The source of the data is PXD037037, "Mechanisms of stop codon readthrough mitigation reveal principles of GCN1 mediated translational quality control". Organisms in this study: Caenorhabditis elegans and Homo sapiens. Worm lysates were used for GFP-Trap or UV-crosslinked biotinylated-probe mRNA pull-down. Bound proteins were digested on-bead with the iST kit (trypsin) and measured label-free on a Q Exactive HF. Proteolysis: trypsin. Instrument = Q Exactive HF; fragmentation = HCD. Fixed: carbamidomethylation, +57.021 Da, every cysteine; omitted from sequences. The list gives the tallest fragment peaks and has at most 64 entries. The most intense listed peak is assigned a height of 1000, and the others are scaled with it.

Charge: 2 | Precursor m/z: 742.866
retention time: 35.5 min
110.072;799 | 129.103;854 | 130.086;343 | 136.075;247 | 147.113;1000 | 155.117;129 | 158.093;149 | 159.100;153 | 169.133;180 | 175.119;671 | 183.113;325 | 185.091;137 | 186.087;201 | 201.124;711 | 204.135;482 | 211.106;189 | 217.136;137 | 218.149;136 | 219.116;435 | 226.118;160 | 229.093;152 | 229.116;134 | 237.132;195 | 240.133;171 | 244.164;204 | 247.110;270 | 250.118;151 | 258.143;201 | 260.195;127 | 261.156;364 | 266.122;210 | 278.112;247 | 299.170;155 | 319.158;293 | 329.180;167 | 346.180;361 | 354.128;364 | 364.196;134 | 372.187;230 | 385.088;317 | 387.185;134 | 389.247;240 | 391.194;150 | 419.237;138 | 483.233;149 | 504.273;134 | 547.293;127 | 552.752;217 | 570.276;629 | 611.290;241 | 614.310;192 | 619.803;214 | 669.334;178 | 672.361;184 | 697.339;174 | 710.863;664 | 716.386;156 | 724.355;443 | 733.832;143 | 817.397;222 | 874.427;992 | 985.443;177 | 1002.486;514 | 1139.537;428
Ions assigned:
imm(H): 110.072
y1-NH3: 158.093
y1: 175.119
b2-CH4SO: 183.113
a2: 219.116
b2: 247.110
b3: 346.180
y3: 389.247
b4-CH4SO: 419.237
b4: 483.233
y4: 504.273
b5-CH4SO: 547.293
y10^2+: 570.276
b5: 611.290
y11^2+: 619.803
y12^2+: 669.334
y7: 817.397
y8: 874.427
y9-NH3: 985.443
y9: 1002.486
y10: 1139.537
Possible peptides:
1) M(+15.99)VVHQGPSEDLTR (99%)
Calculated mass: 1483.7089 Da | Explained intensity: 39% | Bonds covered: 9 of 12 | Protein's organism: Caenorhabditis elegans | Residues whose order the peaks leave open: P7-E9, L11-T12